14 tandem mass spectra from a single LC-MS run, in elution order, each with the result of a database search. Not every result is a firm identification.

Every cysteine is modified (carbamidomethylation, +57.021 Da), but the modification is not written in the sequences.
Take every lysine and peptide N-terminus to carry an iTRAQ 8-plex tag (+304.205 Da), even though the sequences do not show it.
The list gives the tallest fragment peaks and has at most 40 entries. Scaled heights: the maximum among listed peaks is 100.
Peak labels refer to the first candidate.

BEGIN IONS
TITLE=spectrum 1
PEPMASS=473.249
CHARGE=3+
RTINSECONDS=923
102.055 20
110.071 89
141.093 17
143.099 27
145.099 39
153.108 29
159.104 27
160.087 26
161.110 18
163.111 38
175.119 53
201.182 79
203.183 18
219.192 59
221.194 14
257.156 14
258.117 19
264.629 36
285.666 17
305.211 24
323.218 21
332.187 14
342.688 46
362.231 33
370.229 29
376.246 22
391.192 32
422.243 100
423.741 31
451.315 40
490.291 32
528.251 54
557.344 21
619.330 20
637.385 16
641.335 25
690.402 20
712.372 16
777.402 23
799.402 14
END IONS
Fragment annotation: 175.119 = y1 +R, 391.192 = y3 +TD, 528.251 = y4 +H, 264.629 = y4²⁺, 641.335 = y5 +I, 712.372 = y6 +A, 799.402 = y7 +S, 362.231 = b1 +G, 490.291 = b2 +Q, 619.330 = b3 +E, 777.402 = b5 +SA, 102.055 = immonium E, 110.071 = immonium H, 305.211 = intact tag
Candidate: GQESAIHTDR - almost certain

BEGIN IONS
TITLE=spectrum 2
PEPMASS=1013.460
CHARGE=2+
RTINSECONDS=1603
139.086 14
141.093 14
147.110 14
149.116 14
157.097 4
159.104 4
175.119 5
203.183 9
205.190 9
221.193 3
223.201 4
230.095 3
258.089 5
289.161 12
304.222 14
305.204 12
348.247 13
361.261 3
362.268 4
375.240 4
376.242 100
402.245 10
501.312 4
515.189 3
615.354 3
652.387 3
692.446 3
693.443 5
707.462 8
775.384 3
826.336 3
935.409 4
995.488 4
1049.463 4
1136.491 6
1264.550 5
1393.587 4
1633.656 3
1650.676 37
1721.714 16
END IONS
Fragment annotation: 175.119 = y1 +R, 289.161 = y3 +GG, 402.245 = y4 +L, 501.312 = y5 +V, 615.354 = y6 +N, 775.384 = y7 +C, 935.409 = y8 +C, 1049.463 = y9 +N, 1136.491 = y10 +S, 1264.550 = y11 +Q, 1393.587 = y12 +E, 1650.676 = y14 +PC, 1633.656 = y14-NH3, 230.095 = internal PC-CO, 258.089 = internal PC, 515.189 = internal PCEQ
Candidate: APCEQSNCCNVLGGR - almost certain

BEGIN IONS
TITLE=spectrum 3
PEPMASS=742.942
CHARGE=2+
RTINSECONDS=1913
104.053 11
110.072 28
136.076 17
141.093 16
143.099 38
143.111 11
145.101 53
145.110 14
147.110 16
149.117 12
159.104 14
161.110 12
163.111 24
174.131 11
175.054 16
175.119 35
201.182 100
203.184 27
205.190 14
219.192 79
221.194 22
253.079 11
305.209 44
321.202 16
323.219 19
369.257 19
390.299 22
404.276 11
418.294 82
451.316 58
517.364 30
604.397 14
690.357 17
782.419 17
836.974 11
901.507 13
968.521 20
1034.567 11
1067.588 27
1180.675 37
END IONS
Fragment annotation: 451.316 = y1 +K, 782.419 = y4 +SED, 968.521 = y6 +SV, 1067.588 = y7 +V, 418.294 = b1 +I, 517.364 = b2 +V, 604.397 = b3 +S, 1034.567 = b7, 390.299 = a1
Candidate: IVSVSEDK - almost certain

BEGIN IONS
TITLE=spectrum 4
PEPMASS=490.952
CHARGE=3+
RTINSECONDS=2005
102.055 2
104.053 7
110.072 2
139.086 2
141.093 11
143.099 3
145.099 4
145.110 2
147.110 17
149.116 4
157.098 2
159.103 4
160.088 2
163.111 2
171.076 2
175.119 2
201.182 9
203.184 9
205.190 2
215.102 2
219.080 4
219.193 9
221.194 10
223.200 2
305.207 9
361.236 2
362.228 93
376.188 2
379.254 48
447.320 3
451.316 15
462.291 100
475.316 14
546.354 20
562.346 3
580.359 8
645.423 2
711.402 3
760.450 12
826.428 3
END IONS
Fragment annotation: 451.316 = y1 +K, 580.359 = y2 +E, 711.402 = y3 +M, 826.428 = y4 +D, 362.228 = b1 +G, 475.316 = b2 +L, 546.354 = b3 +A, 645.423 = b4 +V, 760.450 = b5 +D, 562.346 = y2-H2O, 447.320 = a2, 215.102 = internal VD, 102.055 = immonium E, 104.053 = immonium M
Candidate: GLAVDMEK - almost certain

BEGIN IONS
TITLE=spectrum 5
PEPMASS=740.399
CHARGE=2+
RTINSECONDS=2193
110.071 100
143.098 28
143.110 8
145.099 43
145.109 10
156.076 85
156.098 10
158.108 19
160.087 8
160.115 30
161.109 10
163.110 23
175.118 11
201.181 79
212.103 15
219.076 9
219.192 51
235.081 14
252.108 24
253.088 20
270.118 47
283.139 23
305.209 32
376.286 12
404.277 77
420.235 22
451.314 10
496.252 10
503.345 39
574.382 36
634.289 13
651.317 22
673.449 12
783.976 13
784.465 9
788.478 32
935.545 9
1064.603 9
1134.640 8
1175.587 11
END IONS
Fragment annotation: 451.314 = y1 +K, 784.465 = y4 +GFE, 420.235 = b1 +D
Candidate: DFEGFEK - highly likely

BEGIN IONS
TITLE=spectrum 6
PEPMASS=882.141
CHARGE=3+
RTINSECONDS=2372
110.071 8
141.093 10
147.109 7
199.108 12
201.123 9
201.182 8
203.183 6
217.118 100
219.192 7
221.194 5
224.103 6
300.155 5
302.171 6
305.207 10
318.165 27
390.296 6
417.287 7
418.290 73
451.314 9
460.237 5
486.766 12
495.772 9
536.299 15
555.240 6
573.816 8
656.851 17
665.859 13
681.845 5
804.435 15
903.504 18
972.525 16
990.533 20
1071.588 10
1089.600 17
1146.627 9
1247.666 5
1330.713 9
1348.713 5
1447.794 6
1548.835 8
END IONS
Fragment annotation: 451.314 = y1 +K, 1247.666 = b9, 681.845 = b10²⁺ +D, 110.071 = immonium H
Candidate: SVTNFVSAHDTNSSLTIDK - about even or LHFFMPGFAPLTSRGQPPPSR - less likely
Different peptides fit this precursor.

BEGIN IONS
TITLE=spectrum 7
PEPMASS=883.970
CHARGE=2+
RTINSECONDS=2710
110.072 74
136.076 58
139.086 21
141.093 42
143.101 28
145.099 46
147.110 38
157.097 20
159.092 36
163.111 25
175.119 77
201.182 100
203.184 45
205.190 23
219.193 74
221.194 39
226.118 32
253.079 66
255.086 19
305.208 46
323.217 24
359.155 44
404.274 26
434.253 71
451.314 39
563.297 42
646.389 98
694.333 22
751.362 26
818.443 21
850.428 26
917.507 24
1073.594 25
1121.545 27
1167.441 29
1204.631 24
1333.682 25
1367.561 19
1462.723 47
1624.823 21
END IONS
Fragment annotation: 175.119 = y1 +R, 646.389 = y6, 818.443 = y8 +GD, 917.507 = y9 +V, 1073.594 = y11 +GV, 1204.631 = y12 +M, 1333.682 = y13 +E, 434.253 = b1 +E, 563.297 = b2 +E, 694.333 = b3 +M, 751.362 = b4 +G, 850.428 = b5 +V, 1121.545 = b8 +VGD
Candidate: EEMGVVGDLGTSLR - almost certain

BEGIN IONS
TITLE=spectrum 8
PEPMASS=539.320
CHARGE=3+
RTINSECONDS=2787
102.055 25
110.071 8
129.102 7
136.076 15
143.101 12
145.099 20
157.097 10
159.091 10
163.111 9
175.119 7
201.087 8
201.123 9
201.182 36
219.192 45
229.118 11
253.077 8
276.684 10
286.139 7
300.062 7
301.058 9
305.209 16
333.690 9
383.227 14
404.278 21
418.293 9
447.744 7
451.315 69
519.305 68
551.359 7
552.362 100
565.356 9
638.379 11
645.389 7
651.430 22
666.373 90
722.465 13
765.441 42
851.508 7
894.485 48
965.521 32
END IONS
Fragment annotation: 451.315 = y1 +K, 552.362 = y2 +T, 276.684 = y2²⁺, 651.430 = y3 +V, 722.465 = y4 +A, 851.508 = y5 +E, 404.278 = b1 +V, 519.305 = b2 +D, 666.373 = b3 +F, 765.441 = b4 +V, 894.485 = b5 +E, 965.521 = b6 +A, 638.379 = a3, 201.087 = internal EA, 201.123 = internal VT, 229.118 = internal VE, 102.055 = immonium E, 305.209 = intact tag
Candidate: VDFVEAVTK - almost certain

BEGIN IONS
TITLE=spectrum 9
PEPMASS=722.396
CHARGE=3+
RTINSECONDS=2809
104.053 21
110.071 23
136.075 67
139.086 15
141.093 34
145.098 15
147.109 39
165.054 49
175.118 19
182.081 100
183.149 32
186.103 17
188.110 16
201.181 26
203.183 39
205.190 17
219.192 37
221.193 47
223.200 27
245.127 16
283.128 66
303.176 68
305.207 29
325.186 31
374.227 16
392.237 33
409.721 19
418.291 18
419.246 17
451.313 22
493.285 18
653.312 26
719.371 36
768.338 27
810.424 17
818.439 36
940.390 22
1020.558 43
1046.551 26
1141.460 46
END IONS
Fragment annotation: 175.118 = y1 +R, 303.176 = y2 +Q, 810.424 = y7, 1020.558 = y9 +PL, 419.246 = b1 +N, 719.371 = b3 +WN, 818.439 = b4 +V, 1046.551 = b6 +VE, 110.071 = immonium H
Candidate: NWNVVEVPLGHVVDQR - highly likely

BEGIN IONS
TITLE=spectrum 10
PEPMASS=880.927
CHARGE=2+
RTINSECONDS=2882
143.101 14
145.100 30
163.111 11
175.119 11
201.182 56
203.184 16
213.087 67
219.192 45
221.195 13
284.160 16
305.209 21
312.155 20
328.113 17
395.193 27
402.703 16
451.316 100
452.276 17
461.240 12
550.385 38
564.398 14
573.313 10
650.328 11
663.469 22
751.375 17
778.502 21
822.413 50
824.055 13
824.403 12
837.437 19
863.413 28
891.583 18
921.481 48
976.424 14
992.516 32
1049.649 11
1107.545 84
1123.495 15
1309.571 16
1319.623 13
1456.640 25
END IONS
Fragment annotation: 175.119 = y1 +R, 573.313 = y5, 976.424 = y9, 1123.495 = y10 +F, 1309.571 = y11 +W, 452.276 = b1 +F
Candidate: FWFGGCEGNLNR - highly likely

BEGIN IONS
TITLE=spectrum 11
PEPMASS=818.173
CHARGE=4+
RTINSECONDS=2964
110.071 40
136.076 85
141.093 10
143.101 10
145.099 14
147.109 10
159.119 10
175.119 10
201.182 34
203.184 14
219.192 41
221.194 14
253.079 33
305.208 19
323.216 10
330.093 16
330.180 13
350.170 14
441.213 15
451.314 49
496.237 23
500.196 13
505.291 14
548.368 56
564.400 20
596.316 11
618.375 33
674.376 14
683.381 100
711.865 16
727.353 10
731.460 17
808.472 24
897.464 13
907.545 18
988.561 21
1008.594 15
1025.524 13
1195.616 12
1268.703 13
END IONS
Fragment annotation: 451.314 = y1 +K, 548.368 = y2 +P, 711.865 = y10²⁺, 505.291 = b2 +EA, 618.375 = b3 +I, 731.460 = b4 +L, 988.561 = b6 +QE, 110.071 = immonium H, 136.076 = immonium Y
Candidate: EAILQEYYDTGIFPDAHTTHDPK - highly likely

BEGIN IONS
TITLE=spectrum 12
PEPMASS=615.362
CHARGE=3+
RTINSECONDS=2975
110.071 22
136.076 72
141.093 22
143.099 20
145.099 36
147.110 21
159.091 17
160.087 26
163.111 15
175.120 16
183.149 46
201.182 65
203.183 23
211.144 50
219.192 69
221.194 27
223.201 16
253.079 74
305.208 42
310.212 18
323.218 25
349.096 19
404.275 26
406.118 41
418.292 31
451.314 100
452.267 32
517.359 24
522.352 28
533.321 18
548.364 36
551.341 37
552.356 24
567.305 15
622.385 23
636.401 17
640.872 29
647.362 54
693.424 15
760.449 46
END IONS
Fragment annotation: 451.314 = y1 +K, 522.352 = y2 +A, 636.401 = y3 +N, 418.292 = b1 +I, 533.321 = b2 +D, 647.362 = b3 +N, 760.449 = b4 +L, 136.076 = immonium Y, 305.208 = intact tag
Candidate: IDNLLTAYNAK - almost certain

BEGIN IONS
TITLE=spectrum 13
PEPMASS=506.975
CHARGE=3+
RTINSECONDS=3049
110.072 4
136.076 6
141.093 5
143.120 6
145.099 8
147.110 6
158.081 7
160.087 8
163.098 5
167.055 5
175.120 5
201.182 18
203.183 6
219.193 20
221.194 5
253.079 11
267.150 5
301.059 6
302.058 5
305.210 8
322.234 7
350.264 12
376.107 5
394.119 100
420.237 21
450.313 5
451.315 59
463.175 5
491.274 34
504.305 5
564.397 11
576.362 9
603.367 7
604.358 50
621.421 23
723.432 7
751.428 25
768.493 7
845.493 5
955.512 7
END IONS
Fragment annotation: 451.315 = y1 +K, 564.397 = y2 +I, 621.421 = y3 +G, 768.493 = y4 +F, 420.237 = b1 +D, 491.274 = b2 +A, 604.358 = b3 +L, 751.428 = b4 +F, 955.512 = b6 +FG, 576.362 = a3, 723.432 = a4, 305.210 = intact tag
Candidate: DALFFGIK - almost certain

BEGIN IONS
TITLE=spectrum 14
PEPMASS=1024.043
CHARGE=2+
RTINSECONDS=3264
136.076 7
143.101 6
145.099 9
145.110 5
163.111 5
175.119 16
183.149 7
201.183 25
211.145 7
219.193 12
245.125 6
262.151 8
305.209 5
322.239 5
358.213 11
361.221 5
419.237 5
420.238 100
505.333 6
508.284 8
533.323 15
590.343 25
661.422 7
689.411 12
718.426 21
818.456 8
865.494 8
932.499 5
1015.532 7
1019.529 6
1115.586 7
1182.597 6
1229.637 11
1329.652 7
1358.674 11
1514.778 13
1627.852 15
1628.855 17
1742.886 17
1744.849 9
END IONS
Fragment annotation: 175.119 = y1 +R, 262.151 = y2 +S, 361.221 = y3 +V, 508.284 = y4 +F, 718.426 = y6 +PI, 865.494 = y7 +F, 1115.586 = y9 +SY, 1229.637 = y10 +N, 1358.674 = y11 +E, 1514.778 = y13 +GV, 1627.852 = y14 +L, 420.238 = b1 +D, 533.323 = b2 +L, 590.343 = b3 +G, 689.411 = b4 +V, 818.456 = b5 +E, 932.499 = b6 +N, 1019.529 = b7 +S, 1182.597 = b8 +Y, 1329.652 = b9 +F, 245.125 = y2-NH3, 505.333 = a2, 661.422 = a4, 1015.532 = prec-NH3²⁺, 183.149 = internal PI-CO, 211.145 = internal PI, 358.213 = internal FPI, 136.076 = immonium Y, 1628.855 = y14 13C
Candidate: DLGVENSYFPIFVSR - almost certain

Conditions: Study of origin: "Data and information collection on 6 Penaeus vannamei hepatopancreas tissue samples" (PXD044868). Derived from Penaeus vannamei. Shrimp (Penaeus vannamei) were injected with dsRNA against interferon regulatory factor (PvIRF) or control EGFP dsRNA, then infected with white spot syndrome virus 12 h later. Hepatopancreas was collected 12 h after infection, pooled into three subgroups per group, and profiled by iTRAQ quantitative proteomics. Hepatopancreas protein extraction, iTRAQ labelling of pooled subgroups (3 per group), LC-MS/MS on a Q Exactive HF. The proteins were cleaved with trypsin. These spectra were measured on Q Exactive HF.